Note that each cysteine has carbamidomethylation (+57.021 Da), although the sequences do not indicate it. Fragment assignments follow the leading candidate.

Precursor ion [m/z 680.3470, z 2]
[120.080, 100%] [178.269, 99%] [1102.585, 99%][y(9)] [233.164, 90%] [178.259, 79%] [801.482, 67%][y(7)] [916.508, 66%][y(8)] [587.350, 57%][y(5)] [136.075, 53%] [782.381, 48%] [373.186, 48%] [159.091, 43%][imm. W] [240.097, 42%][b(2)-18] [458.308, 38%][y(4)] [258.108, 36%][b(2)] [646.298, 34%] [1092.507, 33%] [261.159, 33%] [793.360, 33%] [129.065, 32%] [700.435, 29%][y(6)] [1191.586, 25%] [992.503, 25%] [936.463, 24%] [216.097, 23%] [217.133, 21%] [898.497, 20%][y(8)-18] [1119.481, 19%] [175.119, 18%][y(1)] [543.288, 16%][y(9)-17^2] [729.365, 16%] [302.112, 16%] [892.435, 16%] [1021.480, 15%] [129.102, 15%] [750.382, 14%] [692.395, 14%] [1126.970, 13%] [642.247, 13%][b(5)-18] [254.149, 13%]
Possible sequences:
1. EQWDTIEGLIR (prob. 99%)
Molecular formula: C60H94N16O20; Precursor mass error: -2.6 ppm; Explained intensity: 36%; Bonds covered: 7 of 10; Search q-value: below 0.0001; Protein match: 2,4-dienoyl-CoA reductase [(3E)-enoyl-CoA-producing], mitochondrial (DECR1, A0A2I3LF10); Location: 449-459; Neutral mass: 1358.679 Da; Order taken from the database: E1-Q2, G8-I10
Likely co-fragmented peptide: FLSQPFQVAEVFTGHM(ox)GK (3+), giving 261.159 [b(2)]; 646.298 [y(6)]; 793.360 [y(7)]; 892.435 [y(8)]; 1021.480 [y(9)]; 1092.507 [y(10)]; 1191.586 [y(11)]

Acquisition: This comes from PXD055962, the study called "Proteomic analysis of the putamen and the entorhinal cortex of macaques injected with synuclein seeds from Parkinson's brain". Baboons were injected in the striatum with small or large alpha-synuclein proteopathic seeds purified from Parkinson's disease brains to study prion-like spreading in primates. Proteomics of the putamen (local) and entorhinal cortex (distant) was performed to assess temporal and spatial responses to seed injection. The peptides result from digestion with trypsin. Instrument and fragmentation method: Orbitrap Fusion Lumos, HCD.